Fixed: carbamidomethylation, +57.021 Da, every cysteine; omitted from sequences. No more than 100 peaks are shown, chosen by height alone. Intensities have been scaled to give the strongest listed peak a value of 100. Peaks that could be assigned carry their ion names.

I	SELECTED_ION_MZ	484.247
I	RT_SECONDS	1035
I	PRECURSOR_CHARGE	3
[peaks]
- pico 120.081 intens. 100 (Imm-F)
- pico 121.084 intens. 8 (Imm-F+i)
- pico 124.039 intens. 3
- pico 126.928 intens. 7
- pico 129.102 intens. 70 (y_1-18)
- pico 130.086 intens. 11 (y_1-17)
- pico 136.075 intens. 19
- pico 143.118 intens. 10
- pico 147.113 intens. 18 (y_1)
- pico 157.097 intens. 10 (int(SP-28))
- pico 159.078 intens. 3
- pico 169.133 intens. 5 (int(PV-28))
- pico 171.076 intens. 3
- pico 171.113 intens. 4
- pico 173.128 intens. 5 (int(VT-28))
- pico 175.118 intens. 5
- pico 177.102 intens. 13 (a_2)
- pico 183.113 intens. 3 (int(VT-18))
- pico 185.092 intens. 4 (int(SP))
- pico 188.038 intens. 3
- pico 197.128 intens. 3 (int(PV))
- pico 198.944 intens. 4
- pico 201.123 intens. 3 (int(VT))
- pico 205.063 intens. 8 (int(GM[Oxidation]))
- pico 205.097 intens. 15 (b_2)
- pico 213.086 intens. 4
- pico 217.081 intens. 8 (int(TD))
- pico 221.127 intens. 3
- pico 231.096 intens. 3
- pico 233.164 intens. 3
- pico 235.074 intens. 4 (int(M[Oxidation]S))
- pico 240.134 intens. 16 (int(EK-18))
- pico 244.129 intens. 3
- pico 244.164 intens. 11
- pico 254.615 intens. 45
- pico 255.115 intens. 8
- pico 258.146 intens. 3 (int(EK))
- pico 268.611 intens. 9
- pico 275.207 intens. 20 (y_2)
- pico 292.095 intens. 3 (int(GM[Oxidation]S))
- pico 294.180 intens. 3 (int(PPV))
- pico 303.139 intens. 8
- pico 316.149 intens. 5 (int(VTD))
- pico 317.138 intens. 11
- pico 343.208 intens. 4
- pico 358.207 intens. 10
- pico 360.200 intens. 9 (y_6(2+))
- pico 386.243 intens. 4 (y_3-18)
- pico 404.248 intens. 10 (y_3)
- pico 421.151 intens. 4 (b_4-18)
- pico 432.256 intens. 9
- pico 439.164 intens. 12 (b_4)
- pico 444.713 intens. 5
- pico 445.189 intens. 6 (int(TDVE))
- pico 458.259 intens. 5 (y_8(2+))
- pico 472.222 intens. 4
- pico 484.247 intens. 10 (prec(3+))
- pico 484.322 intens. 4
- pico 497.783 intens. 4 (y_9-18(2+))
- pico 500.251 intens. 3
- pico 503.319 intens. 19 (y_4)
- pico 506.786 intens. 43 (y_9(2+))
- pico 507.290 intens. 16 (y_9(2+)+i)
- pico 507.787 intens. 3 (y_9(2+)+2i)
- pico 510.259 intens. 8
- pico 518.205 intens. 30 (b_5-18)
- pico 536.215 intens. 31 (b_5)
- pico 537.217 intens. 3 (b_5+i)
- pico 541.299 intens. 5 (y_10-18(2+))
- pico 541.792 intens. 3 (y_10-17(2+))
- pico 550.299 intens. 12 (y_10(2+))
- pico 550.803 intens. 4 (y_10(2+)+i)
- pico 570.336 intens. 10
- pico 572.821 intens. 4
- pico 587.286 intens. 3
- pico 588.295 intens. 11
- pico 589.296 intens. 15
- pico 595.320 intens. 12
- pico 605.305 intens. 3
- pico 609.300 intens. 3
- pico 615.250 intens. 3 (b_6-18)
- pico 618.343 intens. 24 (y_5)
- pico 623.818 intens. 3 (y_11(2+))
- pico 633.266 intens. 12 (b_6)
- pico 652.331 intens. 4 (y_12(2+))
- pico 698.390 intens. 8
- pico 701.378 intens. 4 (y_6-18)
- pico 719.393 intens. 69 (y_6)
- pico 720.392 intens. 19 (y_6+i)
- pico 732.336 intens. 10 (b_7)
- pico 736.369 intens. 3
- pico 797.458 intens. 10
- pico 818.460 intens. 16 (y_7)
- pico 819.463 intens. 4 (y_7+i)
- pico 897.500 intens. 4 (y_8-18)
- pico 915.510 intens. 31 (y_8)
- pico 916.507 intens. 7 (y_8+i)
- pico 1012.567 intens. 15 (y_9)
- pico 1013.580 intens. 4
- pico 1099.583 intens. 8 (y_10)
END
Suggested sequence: FGM[Oxidation]SPPVTDVEKK (0.99)
Modified residues: oxidation on M3
Formula: C64H103N15O21S
Calculated mass: 1449.7174 Da
Bond coverage: 12 of 12
Source protein: SAP domain-containing ribonucleoprotein (Sarnp, A0A2B4SVP7)
Organism: Stylophora pistillata
Measured neutral mass: 1449.719 Da
Order taken from the database: none

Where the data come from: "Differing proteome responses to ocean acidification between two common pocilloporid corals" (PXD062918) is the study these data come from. The sample material stems from Stylophora pistillata. Tissue lysed in 5% SDS buffer with grinding and sonication, reduced (DTT), alkylated (IAA), ethanol-precipitated, digested with trypsin, C18 SPE desalted; label-free LC-MS/MS on Q Exactive HF (P. damicornis) and Orbitrap Fusion Lumos. Conditions of this sample: material: whole body tissue; treatment: seawater pCO2 ~940 ppm; time: 62 days; medium: seawater at 28 C; method: Q Exactive HF, label-free. Digest: trypsin. Peptides were fragmented with HCD.